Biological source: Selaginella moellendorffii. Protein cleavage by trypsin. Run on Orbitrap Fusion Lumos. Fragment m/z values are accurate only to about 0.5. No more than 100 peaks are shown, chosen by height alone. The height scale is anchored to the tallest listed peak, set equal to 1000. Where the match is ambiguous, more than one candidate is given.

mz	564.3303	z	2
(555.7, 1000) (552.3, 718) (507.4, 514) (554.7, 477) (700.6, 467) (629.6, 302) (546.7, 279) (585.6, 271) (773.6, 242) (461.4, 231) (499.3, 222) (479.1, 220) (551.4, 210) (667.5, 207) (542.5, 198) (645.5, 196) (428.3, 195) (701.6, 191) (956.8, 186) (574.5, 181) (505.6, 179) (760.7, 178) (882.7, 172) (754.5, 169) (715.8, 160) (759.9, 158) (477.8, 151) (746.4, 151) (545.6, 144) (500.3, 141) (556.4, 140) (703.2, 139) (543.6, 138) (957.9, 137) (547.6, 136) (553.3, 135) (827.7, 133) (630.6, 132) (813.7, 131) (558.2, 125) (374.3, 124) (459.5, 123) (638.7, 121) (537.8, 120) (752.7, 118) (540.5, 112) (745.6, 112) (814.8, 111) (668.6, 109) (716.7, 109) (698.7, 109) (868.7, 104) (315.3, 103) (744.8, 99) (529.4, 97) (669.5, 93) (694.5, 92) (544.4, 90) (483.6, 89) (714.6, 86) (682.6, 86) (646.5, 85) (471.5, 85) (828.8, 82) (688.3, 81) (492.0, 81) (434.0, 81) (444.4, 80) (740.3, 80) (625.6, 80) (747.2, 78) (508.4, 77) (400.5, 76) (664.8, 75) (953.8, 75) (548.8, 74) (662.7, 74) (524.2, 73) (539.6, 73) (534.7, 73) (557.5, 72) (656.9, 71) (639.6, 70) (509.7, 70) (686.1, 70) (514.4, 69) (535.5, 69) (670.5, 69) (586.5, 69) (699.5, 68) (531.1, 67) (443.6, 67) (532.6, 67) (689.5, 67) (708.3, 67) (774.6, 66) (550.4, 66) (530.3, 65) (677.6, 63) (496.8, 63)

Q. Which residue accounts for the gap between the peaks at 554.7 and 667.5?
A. The distance between the peaks is 112.8, which fits the residue mass of leucine or isoleucine (L/I), 113.1.

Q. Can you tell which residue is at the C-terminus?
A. Arginine, symbol R.

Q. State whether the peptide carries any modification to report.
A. No modification to report.

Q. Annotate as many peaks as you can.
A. 555.7 -> precursor-H2O²⁺, 554.7 -> b6, 773.6 -> y7, 461.4 -> y4, 667.5 -> b7, 645.5 -> y6, 574.5 -> y5, 882.7 -> b9, 754.5 -> b8, 374.3 -> y3, 668.6 -> b7+i, 646.5 -> y6+i, 953.8 -> b10, 774.6 -> y7+i

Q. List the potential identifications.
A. GLAIQALSQAR 99%

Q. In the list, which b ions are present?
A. b6, b7, b8, b9 and b10.